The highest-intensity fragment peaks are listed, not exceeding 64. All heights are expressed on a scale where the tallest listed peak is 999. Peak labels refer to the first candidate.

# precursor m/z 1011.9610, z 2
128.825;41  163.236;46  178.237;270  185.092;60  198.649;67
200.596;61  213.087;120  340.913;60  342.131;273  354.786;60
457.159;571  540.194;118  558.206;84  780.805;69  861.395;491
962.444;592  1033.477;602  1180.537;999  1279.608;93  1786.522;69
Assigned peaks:
y8: 861.395
y9 +T: 962.444
y10 +A: 1033.477
y11 +F: 1180.537
y12 +V: 1279.608
internal-SP: 185.092
internal-PD: 213.087
internal-PDE: 342.131
internal-PDEDT: 558.206
Candidates: {"VSPDEDTVFATGGEENDLK": "90%"}
Modified residues: none; Elemental formula: C85H131N21O36; Explained intensity: 70%; Backbone bonds with an ion: 5 of 18; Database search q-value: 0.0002; Source protein: WD repeat-containing protein 74-like (LOC113507915, A0A7E5X0H2); Organism: Trichoplusia ni; Order taken from the database: V1-T7, G12-K19

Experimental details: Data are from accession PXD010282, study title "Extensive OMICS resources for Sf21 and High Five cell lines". Organisms in this study: Spodoptera frugiperda and Trichoplusia ni. Experimental condition: strain: High Five; material: cells; extract: tryptic peptides, high pH reversed-phase prefractionated; method: MaxQuant Andromeda peak list, HCD FTMS. The proteins had been digested by trypsin. Note that fragments of known charge are reported as if singly charged.